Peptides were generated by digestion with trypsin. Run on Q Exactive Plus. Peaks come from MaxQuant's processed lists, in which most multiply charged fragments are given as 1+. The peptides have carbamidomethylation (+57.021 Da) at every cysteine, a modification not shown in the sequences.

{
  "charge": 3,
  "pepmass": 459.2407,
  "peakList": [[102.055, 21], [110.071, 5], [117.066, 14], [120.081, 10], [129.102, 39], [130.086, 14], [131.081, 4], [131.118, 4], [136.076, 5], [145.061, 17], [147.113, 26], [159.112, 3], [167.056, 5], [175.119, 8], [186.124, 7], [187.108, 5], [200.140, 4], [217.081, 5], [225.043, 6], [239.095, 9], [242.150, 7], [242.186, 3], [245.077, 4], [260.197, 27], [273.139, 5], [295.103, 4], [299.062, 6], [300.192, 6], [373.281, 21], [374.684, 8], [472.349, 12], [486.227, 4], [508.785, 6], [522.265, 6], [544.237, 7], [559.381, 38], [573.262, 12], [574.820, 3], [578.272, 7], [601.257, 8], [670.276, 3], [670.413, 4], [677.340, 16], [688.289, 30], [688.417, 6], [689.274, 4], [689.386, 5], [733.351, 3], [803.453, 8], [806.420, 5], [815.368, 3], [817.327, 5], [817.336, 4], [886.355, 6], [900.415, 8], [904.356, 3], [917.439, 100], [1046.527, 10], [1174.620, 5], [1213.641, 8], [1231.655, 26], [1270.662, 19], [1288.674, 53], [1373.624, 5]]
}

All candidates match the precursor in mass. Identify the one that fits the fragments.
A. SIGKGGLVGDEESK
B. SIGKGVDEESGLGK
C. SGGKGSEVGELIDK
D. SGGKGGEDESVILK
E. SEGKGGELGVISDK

D, sequence SGGKGGEDESVILK. Matching the b and y ions to the spectrum gives 2 for A, 3 for B, 6 for C, 16 for D and 3 for E.

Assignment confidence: confident
Fragment annotation:
102.055	imm. E
117.066	a2
129.102	y1-H2O
130.086	y1-NH3
145.061	b2
147.113	y1
159.112	int(SV-CO)
186.124	int(GK)
187.108	int(SV)
217.081	int(ES)
242.186	y2-H2O
245.077	int(ED)
260.197	y2
300.192	int(SVI)
373.281	y3
472.349	y4
559.381	y5
573.262	b7
670.276	b8-H2O
670.413	y6-H2O
688.289	b8
688.417	y6
803.453	y7
817.336	b9
886.355	b10-H2O
904.356	b10
1046.527	y10
1174.620	y11
1213.641	y12-H2O
1231.655	y12
1270.662	y13-H2O
1288.674	y13